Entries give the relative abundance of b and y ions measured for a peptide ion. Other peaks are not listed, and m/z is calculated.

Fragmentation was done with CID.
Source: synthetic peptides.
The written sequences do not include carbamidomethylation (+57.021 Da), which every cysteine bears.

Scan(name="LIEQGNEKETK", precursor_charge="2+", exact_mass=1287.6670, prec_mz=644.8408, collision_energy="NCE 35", peaks=[(227.175, 20, "b2"), (248.160, 22, "y2"), (356.218, 11, "b3"), (377.203, 13, "y3"), (403.206, 5, "y7²⁺"), (467.235, 21, "y8²⁺"), (484.277, 9, "b4"), (505.298, 31, "y4"), (521.264, 1, "b9²⁺"), (531.757, 100, "y9²⁺"), (541.298, 6, "b5"), (571.788, 5, "b10²⁺"), (588.299, 37, "y10²⁺"), (634.341, 10, "y5"), (655.341, 2, "b6"), (748.384, 20, "y6"), (784.384, 16, "b7"), (805.405, 66, "y7"), (912.479, 9, "b8"), (933.464, 30, "y8"), (1041.521, 41, "b9"), (1062.506, 72, "y9"), (1142.569, 34, "b10")])

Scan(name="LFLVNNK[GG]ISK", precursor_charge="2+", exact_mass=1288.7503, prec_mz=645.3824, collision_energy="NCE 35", peaks=[(234.145, 12, "y2"), (261.160, 48, "b2"), (347.229, 10, "y3"), (374.244, 41, "b3"), (409.230, 2, "y6²⁺"), (458.764, 8, "y7²⁺"), (472.272, 2, "b7²⁺"), (473.312, 14, "b4"), (515.306, 96, "y8²⁺"), (587.355, 8, "b5"), (588.840, 44, "y9²⁺"), (589.367, 17, "y4"), (701.398, 2, "b6"), (703.410, 24, "y5"), (817.453, 100, "y6"), (916.521, 69, "y7"), (943.536, 9, "b7"), (1029.605, 44, "y8"), (1056.620, 23, "b8"), (1143.652, 10, "b9"), (1176.674, 1, "y9")])

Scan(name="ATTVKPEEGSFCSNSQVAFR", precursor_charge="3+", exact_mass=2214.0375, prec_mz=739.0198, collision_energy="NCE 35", peaks=[(322.187, 35, "y2"), (373.208, 6, "b4"), (393.224, 48, "y3"), (411.217, 1, "y7²⁺"), (454.733, 6, "y8²⁺"), (492.293, 33, "y4"), (500.751, 3, "b10²⁺"), (501.303, 9, "b5"), (534.748, 23, "y9²⁺"), (574.285, 5, "b11²⁺"), (608.282, 22, "y10²⁺"), (620.352, 19, "y5"), (651.798, 6, "y11²⁺"), (654.300, 23, "b12²⁺"), (680.309, 7, "y12²⁺"), (697.816, 17, "b13²⁺"), (707.383, 46, "y6"), (727.398, 100, "b7"), (754.838, 6, "b14²⁺"), (798.354, 17, "b15²⁺"), (809.352, 1, "y14²⁺"), (821.426, 18, "y7"), (856.441, 7, "b8"), (857.878, 12, "y15²⁺"), (862.383, 25, "b16²⁺"), (908.458, 41, "y8"), (911.917, 68, "b17²⁺"), (913.463, 9, "b9"), (921.926, 12, "y16²⁺"), (947.436, 71, "b18²⁺"), (971.460, 6, "y17²⁺"), (1000.495, 22, "b10"), (1020.970, 48, "b19²⁺"), (1021.984, 32, "y18²⁺"), (1068.489, 21, "y9"), (1072.507, 1, "y19²⁺"), (1147.563, 16, "b11"), (1302.590, 1, "y11"), (1307.594, 4, "b12"), (1394.626, 2, "b13")])

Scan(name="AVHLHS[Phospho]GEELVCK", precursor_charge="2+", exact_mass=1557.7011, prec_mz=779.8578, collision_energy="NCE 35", peaks=[(307.143, 94, "y2"), (308.172, 71, "b3"), (363.160, 8, "b6²⁺"), (389.194, 11, "y6²⁺"), (391.671, 16, "b7²⁺"), (406.212, 37, "y3"), (417.705, 5, "y7²⁺"), (421.256, 49, "b4"), (456.192, 3, "b8²⁺"), (501.204, 6, "y8²⁺"), (519.296, 48, "y4"), (520.714, 19, "b9²⁺"), (558.315, 53, "b5"), (577.255, 28, "b10²⁺"), (626.276, 16, "y10²⁺"), (648.339, 52, "y5"), (694.805, 81, "y11²⁺"), (706.805, 37, "b12²⁺"), (725.313, 29, "b6"), (744.339, 83, "y12²⁺"), (782.335, 2, "b7"), (834.403, 49, "y7"), (911.377, 22, "b8"), (1001.401, 33, "y8"), (1040.420, 100, "b9"), (1138.460, 40, "y9"), (1153.504, 52, "b10"), (1251.544, 28, "y10"), (1252.572, 90, "b11")])

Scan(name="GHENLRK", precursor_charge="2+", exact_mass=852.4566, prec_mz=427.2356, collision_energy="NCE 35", peaks=[(147.113, 11, "y1"), (195.088, 68, "b2"), (219.590, 8, "b4²⁺"), (303.214, 8, "y2"), (324.130, 27, "b3"), (330.195, 2, "y5²⁺"), (354.183, 32, "b6²⁺"), (398.725, 75, "y6²⁺"), (416.298, 13, "y3"), (438.173, 3, "b4"), (530.341, 44, "y4"), (551.257, 7, "b5"), (659.383, 100, "y5"), (707.358, 22, "b6")])

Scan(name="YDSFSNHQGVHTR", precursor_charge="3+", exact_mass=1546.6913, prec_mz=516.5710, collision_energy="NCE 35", peaks=[(207.116, 3, "y3²⁺"), (276.167, 1, "y2"), (279.098, 13, "b2"), (366.130, 3, "b3"), (413.226, 4, "y3"), (417.720, 20, "y7²⁺"), (474.742, 4, "y8²⁺"), (490.199, 4, "b8²⁺"), (518.710, 1, "b9²⁺"), (569.315, 4, "y5"), (591.792, 9, "y10²⁺"), (635.308, 100, "y11²⁺"), (636.773, 1, "b11²⁺"), (692.821, 25, "y12²⁺"), (697.374, 3, "y6")])

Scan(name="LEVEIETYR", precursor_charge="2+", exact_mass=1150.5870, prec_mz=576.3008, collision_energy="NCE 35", peaks=[(243.134, 35, "b2"), (405.703, 1, "y6²⁺"), (455.237, 10, "y7²⁺"), (471.245, 1, "b4"), (519.759, 3, "y8²⁺"), (568.273, 31, "y4"), (713.372, 1, "b6"), (814.419, 1, "b7"), (909.468, 100, "y7"), (1038.510, 4, "y8")])

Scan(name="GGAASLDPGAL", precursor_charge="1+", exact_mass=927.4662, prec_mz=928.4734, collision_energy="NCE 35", peaks=[(344.156, 2, "b5"), (357.213, 22, "y4"), (457.241, 3, "b6"), (472.240, 14, "y5"), (572.267, 45, "b7"), (585.324, 3, "y6"), (669.320, 3, "b8"), (672.356, 4, "y7"), (726.342, 11, "b9"), (743.393, 3, "y8"), (797.379, 100, "b10"), (814.430, 3, "y9")])

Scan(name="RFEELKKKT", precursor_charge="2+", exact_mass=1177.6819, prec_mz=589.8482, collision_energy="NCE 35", peaks=[(248.160, 6, "y2"), (309.221, 1, "y5²⁺"), (376.255, 7, "y3"), (433.219, 5, "b3"), (438.263, 2, "y7²⁺"), (466.272, 18, "b7²⁺"), (504.350, 2, "y4"), (511.798, 2, "y8²⁺"), (530.319, 100, "b8²⁺"), (562.262, 12, "b4"), (617.434, 3, "y5"), (675.346, 5, "b5"), (746.477, 2, "y6"), (803.441, 25, "b6"), (931.536, 22, "b7")])